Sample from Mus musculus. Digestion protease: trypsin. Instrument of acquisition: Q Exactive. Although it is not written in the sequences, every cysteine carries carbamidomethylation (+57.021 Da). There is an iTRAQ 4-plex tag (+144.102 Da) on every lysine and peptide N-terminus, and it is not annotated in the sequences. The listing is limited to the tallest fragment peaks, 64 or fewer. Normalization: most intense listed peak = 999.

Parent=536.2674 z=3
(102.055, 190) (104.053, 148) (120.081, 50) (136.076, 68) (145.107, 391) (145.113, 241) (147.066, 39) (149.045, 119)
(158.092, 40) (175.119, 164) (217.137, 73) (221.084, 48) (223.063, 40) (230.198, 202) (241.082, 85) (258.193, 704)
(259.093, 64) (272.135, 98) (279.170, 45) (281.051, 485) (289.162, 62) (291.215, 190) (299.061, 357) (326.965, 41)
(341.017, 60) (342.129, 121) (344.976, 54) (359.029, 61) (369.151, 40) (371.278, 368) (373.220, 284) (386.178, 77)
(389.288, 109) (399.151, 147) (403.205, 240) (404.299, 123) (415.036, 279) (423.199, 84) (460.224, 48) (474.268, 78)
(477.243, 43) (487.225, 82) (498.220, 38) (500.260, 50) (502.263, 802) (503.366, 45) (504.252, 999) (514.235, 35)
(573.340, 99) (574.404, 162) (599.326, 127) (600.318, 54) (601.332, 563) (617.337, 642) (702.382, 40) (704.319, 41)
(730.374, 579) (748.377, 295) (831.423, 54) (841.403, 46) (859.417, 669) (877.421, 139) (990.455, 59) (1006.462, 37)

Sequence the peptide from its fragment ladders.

Converting the precursor at m/z 536.2674 (3+) to neutral mass gives 1605.780 Da.

Start at 19.018 (water plus a proton) and follow the y series from the C-terminus:
y1 175.119: +156.101 = R
y2 289.162: +114.043 = N
y3 403.205: +114.043 = N
y4 504.252: +101.047 = T
y5 617.337: +113.085 = L/I
y6 748.377: +131.040 = M
y7 877.421: +129.044 = E
y8 1006.462: +129.041 = E
The whole peptide (MH+) lies 600.33 above the last y ion, matching an unresolved gap

The b ladder begins at 1.007 (a proton) and is read from the N-terminus:
b1 258.193: +257.186 = L/I with the terminal +144.10
b2 373.220: +115.027 = D
b3 502.263: +129.043 = E
b4 601.332: +99.069 = V
b5 730.374: +129.042 = E
b6 859.417: +129.043 = E
b7 990.455: +131.038 = M

The peptide matched here is IDEVEEMLTNNR; its mass is calculated as 1605.779 Da. These steps cannot tell L from I.

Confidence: very high, 99%
Labelled peaks: imm E at 102.06; imm M at 104.05; y1-NH3 at 158.09; y1 at 175.12; a1 at 230.20; internal EE-H2O at 241.08; b1 at 258.19; internal EE at 259.09; y2-NH3 at 272.14; y2 at 289.16; b2 at 373.22; y3-NH3 at 386.18; y3 at 403.21; internal MLTN at 460.22; a3 at 474.27; y4-NH3 at 487.23; b3 at 502.26; y4 at 504.25; a4 at 573.34; y5-H2O at 599.33; b4 at 601.33; y5 at 617.34; a5 at 702.38; b5 at 730.37; y6 at 748.38; a6 at 831.42; b6-H2O at 841.40; b6 at 859.42; y7 at 877.42; b7 at 990.46; y8 at 1006.46